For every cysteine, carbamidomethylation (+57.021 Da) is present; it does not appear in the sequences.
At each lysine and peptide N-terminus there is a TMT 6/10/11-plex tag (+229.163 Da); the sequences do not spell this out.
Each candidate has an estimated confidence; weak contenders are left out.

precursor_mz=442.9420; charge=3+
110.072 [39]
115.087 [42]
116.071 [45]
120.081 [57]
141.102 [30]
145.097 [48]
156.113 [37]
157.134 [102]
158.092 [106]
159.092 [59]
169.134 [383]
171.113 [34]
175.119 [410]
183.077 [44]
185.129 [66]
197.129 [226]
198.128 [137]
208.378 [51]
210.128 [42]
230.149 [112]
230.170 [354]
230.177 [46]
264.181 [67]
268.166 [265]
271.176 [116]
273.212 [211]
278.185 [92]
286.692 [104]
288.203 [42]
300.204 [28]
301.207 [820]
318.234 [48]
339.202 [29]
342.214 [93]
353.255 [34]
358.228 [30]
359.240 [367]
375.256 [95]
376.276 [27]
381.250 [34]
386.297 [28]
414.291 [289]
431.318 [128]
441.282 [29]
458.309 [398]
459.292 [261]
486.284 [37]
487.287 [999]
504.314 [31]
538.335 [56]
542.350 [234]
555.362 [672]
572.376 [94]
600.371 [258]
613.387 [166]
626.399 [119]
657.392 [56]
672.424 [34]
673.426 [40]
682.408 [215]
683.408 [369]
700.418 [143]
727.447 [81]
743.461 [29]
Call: AWITAPVALR, 99%
PTMs: only the fixed ones; Calculated monoisotopic mass: 1325.8022 Da; Precursor mass error: +1.4 ppm; Matched intensity: 73%; From protein: Desmoglein-2 (DSG2, Q14126); Position in protein: 50-59; Protein's organism: Homo sapiens; Measured neutral mass: 1325.804 Da
Assigned peaks:
- 157.134: int. AL-CO
- 158.092: y(1)-NH3
- 159.092: Imm-W
- 169.134: int. PV-CO
- 171.113: int. VA
- 175.119: y(1)
- 185.129: int. AL
- 197.129: int. PV
- 230.170: tag ion
- 268.166: int. APV
- 271.176: y(2)-NH3
- 273.212: a(1)
- 278.185: y(5)++
- 288.203: y(2)
- 301.207: b(1)
- 339.202: int. APVA
- 342.214: y(3)-NH3
- 359.240: y(3)
- 381.250: int. PVAL
- 441.282: y(4)-NH3
- 458.309: y(4)
- 459.292: a(2)
- 487.287: b(2)
- 538.335: y(5)-NH3
- 555.362: y(5)
- 572.376: a(3)
- 600.371: b(3)
- 626.399: y(6)
- 683.408: b(4)-H2O
- 727.447: y(7)

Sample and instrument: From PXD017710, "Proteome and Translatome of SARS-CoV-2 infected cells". Material from Homo sapiens was analysed. Experimental condition: run type: fraction series; material: cells; fraction: 8. Protease for the digest: trypsin. Instrument: Q Exactive HF, HCD.